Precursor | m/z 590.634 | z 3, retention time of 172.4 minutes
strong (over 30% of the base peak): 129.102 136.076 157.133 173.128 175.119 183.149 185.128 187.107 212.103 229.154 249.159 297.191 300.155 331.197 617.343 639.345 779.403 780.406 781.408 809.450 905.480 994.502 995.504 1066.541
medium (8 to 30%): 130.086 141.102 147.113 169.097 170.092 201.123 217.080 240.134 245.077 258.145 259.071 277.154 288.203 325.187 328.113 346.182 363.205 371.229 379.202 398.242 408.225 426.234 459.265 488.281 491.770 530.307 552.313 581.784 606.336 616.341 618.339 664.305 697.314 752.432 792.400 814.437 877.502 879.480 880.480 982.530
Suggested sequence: KDAMTAQNTGISTLYR (confidence 0.90)
Mods: none
Formula: C74H124N22O26S
Monoisotopic mass: 1768.8778 Da
Matched intensity: 12%
Cleavages seen: 5 of 15
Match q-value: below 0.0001
Protein match: Catenin delta 2 (CTNND2, A0A8I3W5R6)
Taxon: Callithrix jacchus
Order not shown by the fragments: K1-T9, T13-Y15
Annotated peaks: y1 (175.119) | y4 (552.313) | y5 (639.345) | y6 (752.432) | y7 (809.450) | Y immonium (136.076)
Looks chimeric with: LADVYQAELR (2+, m/z 589.31): b2 (185.128) | y2 (288.203) | b3 (300.155) | y4 (488.281) | y5 (616.341) | y6 (779.403)

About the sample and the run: Species listed for the study: Callithrix jacchus and Mus musculus. Postsynaptic density purified by differential and sucrose gradient centrifugation; reduction, carboxymethylation, desalting, trypsin digestion; nano-LC C18 250 min gradient on Q Exactive HF-X, positive mode, top-10 data-dependent acquisition, label-free quantification. Sample details: health: normal; time: adult; extract: postsynaptic density fraction. Digested with trypsin. Setup: Q Exactive HF-X, HCD.